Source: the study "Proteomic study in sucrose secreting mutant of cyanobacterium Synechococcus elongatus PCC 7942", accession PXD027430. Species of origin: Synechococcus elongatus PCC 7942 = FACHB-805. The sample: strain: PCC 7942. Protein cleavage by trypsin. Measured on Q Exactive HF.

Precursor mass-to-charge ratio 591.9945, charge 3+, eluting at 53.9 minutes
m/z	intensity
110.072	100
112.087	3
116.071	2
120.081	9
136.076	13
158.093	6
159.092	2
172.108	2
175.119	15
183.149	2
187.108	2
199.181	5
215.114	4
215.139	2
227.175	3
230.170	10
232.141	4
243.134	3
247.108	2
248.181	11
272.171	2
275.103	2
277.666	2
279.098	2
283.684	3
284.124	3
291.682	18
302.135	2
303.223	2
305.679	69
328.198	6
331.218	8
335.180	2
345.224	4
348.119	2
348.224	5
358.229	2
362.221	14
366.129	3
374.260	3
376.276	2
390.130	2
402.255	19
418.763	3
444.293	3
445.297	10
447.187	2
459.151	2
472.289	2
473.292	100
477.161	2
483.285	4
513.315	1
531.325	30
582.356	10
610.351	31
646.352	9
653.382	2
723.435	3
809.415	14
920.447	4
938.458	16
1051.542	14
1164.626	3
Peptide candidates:
- [TMT6plex]-TAAHLLEYDSVLGR [almost certain, 99%]
Modified residues: a TMT 6/10/11-plex tag on the N-terminus
Theoretical neutral mass: 1772.9624 Da
Intensity explained: 88%
Bond coverage: 13 of 13
Observed mass: 1772.962 Da
Marked peaks:
* 110.072 = immonium H
* 112.087 = immonium R-17
* 136.076 = immonium Y
* 158.093 = y_1-17
* 175.119 = y_1
* 187.108 = int. SV
* 199.181 = int. LL-28
* 215.114 = y_2-17
* 215.139 = int. LE-28
* 227.175 = int. LL
* 230.170 = cleaved tag
* 232.141 = y_2
* 243.134 = int. LE
* 279.098 = int. YD
* 284.124 = int. DSV-18
* 302.135 = int. DSV
* 303.223 = a_1
* 305.679 = b_4(2+)
* 328.198 = y_3-17
* 331.218 = b_1
* 345.224 = y_3
* 348.119 = int. YDS-18
* 362.221 = b_5(2+)
* 366.129 = int. YDS
* 374.260 = a_2
* 402.255 = b_2
* 418.763 = b_6(2+)
* 444.293 = y_4
* 445.297 = a_3
* 473.292 = b_3
* 483.285 = b_7(2+)
* 513.315 = y_5-18
* 531.325 = y_5
* 582.356 = a_4
* 610.351 = b_4
* 646.352 = y_6
* 723.435 = b_5
* 809.415 = y_7
* 920.447 = y_8-18
* 938.458 = y_8
* 1051.542 = y_9
* 1164.626 = y_10